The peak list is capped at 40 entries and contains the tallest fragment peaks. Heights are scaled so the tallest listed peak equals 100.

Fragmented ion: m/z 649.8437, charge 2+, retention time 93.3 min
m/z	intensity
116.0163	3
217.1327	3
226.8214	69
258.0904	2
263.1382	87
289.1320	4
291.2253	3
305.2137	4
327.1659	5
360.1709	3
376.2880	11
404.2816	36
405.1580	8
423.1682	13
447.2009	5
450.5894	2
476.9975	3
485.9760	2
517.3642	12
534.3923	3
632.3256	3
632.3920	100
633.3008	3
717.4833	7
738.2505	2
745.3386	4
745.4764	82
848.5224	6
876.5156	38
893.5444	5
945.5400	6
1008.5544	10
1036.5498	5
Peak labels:
* 632.3920 = b3
* 263.1382 = y2
* 745.4764 = b4
* 876.5156 = b5
* 404.2816 = b1
* 423.1682 = y3
* 517.3642 = b2
* 376.2880 = a1
* 1008.5544 = a6
* 405.1580 = y3-H2O
* 717.4833 = a4
* 848.5224 = a5
* 1036.5498 = b6
* 305.2137 = whole tag
* 258.0904 = internal-C[Carbamidomethyl]P
ID: [TMTpro]-VIDLMC[Carbamidomethyl]PF
Certainty: 0.99
Modified residues: a TMTpro tag on the N-terminus and carbamidomethylation on C6
Chemical formula: C53[13C]7H96N10[15N]2O15S2
Intensity explained: 77%
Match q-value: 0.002
Precursor neutral mass: 1297.673 Da
Order not fixed by the main ion series: P7-F8

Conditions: Protease: trypsin. Instrument: Orbitrap Fusion Lumos.